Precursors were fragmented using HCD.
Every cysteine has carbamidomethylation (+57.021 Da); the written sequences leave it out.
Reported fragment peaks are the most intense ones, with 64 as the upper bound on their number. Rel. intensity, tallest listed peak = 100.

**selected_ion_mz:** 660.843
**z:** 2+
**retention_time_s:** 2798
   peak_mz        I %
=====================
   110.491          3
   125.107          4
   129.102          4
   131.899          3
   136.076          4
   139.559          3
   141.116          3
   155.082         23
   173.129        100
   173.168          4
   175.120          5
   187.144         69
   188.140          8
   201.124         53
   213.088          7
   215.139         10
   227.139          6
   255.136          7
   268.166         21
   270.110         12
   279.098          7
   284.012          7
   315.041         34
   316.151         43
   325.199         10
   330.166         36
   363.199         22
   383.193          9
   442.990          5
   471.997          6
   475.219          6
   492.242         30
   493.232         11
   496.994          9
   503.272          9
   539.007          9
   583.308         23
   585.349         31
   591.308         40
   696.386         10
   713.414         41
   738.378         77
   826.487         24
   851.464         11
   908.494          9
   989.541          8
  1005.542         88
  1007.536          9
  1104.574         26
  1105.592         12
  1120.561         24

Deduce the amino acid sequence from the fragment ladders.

The 2+ precursor at m/z 660.843 corresponds to a neutral mass of 1319.671 Da.

Take water plus a proton (19.018) as the start and read the y series from the C-terminus:
y1 175.120: +156.102 = R
y3 363.199: +188.079 = maybe G + M, or S + T; order not shown
y4 492.242: +129.043 = E
y5 591.308: +99.066 = V
y6 738.378: +147.070 = F
y7 851.464: +113.086 = L/I
y8 908.494: +57.030 = G
y9 1005.542: +97.048 = P
y10 1120.561: +115.019 = D
What remains between the final y ion and the whole peptide (MH+)? 200.12 = maybe L/I + S, or T + V; order not shown

Stepping through the b ions from the N-terminus, beginning from a proton (1.007):
b2 201.124: +200.117 = maybe L/I + S, or T + V; order not shown
b3 316.151: +115.027 = D
b? 583.308: +267.157 = an unassigned stretch

The steps fix [200.117]DPGLFVE[188.079]R, where a mass stands for residues that they leave open. Mass does not tell L from I, so L stands for either.

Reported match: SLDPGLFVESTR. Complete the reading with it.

200.117: SL, 200.116 by calculation
188.079: ST, 188.080 by calculation
Peptide mass: 1319.672 Da (calculated).

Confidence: confident
Identified fragments: 155.082 internal-PG, 173.129 a2, 175.120 y1, 201.124 b2, 213.088 internal-DP, 268.166 internal-PGL, 270.110 internal-DPG, 316.151 b3, 363.199 y3, 383.193 internal-LDPG, 475.219 y4-NH3, 492.242 y4, 503.272 y9 2+, 583.308 b6, 591.308 y5, 738.378 y6, 851.464 y7, 908.494 y8, 1005.542 y9, 1120.561 y10